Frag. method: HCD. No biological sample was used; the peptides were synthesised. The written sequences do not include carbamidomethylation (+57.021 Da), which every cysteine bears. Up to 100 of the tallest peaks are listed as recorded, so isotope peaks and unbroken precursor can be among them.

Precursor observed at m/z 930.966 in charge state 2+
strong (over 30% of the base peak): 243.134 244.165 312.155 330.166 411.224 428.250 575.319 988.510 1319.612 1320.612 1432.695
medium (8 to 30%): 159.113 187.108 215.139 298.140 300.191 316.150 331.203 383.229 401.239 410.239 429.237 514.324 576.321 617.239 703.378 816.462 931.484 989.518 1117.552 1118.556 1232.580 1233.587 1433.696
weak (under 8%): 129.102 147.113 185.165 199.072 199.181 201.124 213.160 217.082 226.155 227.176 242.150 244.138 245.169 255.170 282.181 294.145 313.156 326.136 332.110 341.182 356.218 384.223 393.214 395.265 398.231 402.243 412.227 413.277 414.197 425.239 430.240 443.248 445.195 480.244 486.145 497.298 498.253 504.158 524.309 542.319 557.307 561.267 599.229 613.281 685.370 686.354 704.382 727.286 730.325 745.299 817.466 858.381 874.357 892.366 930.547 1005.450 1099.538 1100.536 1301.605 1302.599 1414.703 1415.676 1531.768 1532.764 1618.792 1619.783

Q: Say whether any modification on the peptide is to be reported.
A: The answer is no.

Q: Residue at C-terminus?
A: K, lysine.

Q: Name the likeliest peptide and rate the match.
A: LESVISDEGDLQFPSPK
P(correct): 99%

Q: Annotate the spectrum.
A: 147.11 is y1, 244.17 is y2, 428.25 is y4, 575.32 is y5, 703.38 is y6, 816.46 is y7, 988.51 is y9, 1117.55 is y10, 1232.58 is y11, 1319.61 is y12, 1432.70 is y13, 1531.77 is y14, 1618.79 is y15, 243.13 is b2, 330.17 is b3, 429.24 is b4, 542.32 is b5, 129.10 is y1-18, 226.16 is y2-18, 410.24 is y4-18, 557.31 is y5-18, 685.37 is y6-18, 686.35 is y6-17, 1099.54 is y10-18, 1301.61 is y12-18, 312.16 is b3-18, 411.22 is b4-18, 524.31 is b5-18, 1415.68 is b13-18, 215.14 is a2, 401.24 is a4, 514.32 is a5, 159.11 is int SV-28, 185.17 is int VI-28, 187.11 is int SV, 199.07 is int ES-18, 201.12 is int IS, 213.16 is int VI, 217.08 is int ES, 242.15 is int LQ, 282.18 is int SVI-18, 298.14 is int ESV-18, 300.19 is int SVI, 316.15 is int ESV, 332.11 is int SDE, 414.20 is int GDLQ, 445.20 is int ISDE, 244.14 is b2 isotope, 245.17 is y2 isotope, 313.16 is b3-18 isotope, 402.24 is a4 isotope, 412.23 is b4-18 isotope, 430.24 is b4 isotope, 576.32 is y5 isotope, 704.38 is y6 isotope, 817.47 is y7 isotope, 989.52 is y9 isotope, 1100.54 is y10-18 isotope, 1118.56 is y10 isotope, 1233.59 is y11 isotope, 1302.60 is y12-18 isotope, 1320.61 is y12 isotope, 1433.70 is y13 isotope, 1532.76 is y14 isotope, 1619.78 is y15 isotope

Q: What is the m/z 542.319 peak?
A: The ion b5 gives the peak at m/z 542.319; it corresponds to the first 5 residues (LESVI), charge 1+.

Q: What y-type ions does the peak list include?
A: y1, y2, y4, y5, y6, y7, y9, y10, y11, y12, y13, y14 and y15.

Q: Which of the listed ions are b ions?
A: b2, b3, b4 and b5.